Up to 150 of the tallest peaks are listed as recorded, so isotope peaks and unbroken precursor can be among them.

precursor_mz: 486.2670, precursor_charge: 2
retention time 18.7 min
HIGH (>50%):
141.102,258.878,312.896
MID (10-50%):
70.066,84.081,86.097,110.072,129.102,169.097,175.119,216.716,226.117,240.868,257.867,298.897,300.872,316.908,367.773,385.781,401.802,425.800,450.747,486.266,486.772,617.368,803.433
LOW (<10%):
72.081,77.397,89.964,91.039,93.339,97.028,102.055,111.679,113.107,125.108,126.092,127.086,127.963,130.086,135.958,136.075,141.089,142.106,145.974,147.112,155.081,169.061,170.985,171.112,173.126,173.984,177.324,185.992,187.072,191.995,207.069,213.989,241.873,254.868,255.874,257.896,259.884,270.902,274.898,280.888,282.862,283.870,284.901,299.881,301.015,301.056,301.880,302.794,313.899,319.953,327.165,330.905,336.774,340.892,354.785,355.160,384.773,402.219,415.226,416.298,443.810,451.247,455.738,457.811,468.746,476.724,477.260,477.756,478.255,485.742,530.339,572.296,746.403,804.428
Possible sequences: no confident match
Measured neutral mass: 970.519 Da

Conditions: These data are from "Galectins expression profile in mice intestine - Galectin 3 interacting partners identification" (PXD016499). The origin of the sample is Mus musculus. Recorded for this sample: strain: C57BL/6; material: jejunum enterocytes. The proteins were cleaved with trypsin. Ion dissociation was performed by HCD.